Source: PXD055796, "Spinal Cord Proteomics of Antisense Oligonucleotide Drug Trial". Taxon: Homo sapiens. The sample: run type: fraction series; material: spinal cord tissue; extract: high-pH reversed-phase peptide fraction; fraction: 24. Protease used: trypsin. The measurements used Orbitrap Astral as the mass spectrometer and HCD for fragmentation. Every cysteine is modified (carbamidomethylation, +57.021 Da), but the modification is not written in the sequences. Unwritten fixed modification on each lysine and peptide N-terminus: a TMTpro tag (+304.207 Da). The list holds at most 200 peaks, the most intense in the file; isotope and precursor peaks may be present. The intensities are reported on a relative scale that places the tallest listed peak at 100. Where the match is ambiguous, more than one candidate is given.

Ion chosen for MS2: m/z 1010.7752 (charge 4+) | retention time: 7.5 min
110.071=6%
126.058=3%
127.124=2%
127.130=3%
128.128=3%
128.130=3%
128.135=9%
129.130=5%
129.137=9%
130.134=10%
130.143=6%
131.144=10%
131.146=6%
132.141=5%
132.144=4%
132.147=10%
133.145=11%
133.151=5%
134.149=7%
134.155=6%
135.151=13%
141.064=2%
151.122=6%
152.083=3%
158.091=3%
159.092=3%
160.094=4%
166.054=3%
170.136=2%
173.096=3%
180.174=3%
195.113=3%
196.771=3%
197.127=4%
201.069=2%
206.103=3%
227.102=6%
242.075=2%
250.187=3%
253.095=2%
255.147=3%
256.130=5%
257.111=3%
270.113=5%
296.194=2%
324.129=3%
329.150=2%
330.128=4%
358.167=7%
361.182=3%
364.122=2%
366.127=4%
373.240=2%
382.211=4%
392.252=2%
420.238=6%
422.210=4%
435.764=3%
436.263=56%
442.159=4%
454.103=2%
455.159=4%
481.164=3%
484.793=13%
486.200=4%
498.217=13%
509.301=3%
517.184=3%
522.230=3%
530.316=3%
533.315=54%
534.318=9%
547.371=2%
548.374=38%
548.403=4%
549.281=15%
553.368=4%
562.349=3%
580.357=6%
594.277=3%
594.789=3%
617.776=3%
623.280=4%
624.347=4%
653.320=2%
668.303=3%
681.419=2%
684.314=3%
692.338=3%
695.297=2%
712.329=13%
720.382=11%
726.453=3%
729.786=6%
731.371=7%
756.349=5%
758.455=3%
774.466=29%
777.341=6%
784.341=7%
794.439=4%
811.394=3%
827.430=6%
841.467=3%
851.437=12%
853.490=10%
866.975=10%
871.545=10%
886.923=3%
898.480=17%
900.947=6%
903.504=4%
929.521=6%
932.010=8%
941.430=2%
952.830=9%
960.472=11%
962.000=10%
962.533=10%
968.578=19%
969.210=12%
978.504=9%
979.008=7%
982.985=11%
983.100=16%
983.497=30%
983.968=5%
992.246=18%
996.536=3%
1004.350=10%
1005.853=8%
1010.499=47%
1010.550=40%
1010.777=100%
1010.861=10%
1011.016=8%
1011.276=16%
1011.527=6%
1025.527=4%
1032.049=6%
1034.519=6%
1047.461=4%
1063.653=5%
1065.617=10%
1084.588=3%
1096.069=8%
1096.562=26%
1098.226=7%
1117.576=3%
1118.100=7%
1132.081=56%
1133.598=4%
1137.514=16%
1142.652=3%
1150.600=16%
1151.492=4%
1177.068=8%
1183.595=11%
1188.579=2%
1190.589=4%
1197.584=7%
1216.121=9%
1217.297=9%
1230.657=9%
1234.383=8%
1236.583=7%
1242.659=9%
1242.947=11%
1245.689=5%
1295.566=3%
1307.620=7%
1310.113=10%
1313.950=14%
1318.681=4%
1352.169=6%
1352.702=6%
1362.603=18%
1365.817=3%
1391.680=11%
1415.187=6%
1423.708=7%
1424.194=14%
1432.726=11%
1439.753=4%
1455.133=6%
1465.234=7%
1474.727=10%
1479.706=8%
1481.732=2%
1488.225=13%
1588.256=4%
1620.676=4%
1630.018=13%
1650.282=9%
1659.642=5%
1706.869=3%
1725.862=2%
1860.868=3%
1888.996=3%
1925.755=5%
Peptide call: DEPGEQVELKEEAEAPVEDGSQPPPPEPK
Chance of being right: 0.99
Runners-up: nothing close
PTMs: only the fixed ones; Formula: C158[13C]21H282N36[15N]6O62; Calculated monoisotopic mass: 4039.0731 Da; Mass error: -0.4 ppm; Backbone bonds with an ion: 16 of 28; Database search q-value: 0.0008; Species: Homo sapiens; Residues the ladder does not order: P3-Q6, V7-E8, L9-E11, P16-D19, G20-S21, P26-E27, P28-K29
Assignments: 1010.777 = precursor 4+ | 436.263 = y5 2+ | 1132.081 = b15 2+ | 533.315 = y7 2+ | 548.374 = y2 | 774.466 = y4 | 1096.562 = b14 2+ | 968.578 = y6 | 549.281 = b2 | 1424.194 = b21 2+ | 484.793 = y6 2+ | 135.151 = reporter ion | 498.217 = internal PVEDG | 1488.225 = b22 2+ | 133.145 = reporter ion | 960.472 = b6 | 131.144 = reporter ion | 1065.617 = y7 | 132.147 = reporter ion | 130.134 = reporter ion | 129.137 = reporter ion | 128.135 = reporter ion | 932.010 = b11 2+ | 1479.706 = b22-NH3 2+ | 134.149 = reporter ion | 1415.187 = b21-H2O 2+ | 131.146 = reporter ion | 134.155 = reporter ion | 130.143 = reporter ion | 420.238 = b1 | 1352.169 = b19 2+ | 1032.049 = b13 2+ | 129.130 = reporter ion | 133.151 = reporter ion | 132.141 = reporter ion | 330.128 = internal EEA | 132.144 = reporter ion | 128.130 = reporter ion | 127.130 = reporter ion | 996.536 = b12 2+ | 128.128 = reporter ion | 127.124 = reporter ion | 1188.579 = b8 | 392.252 = a1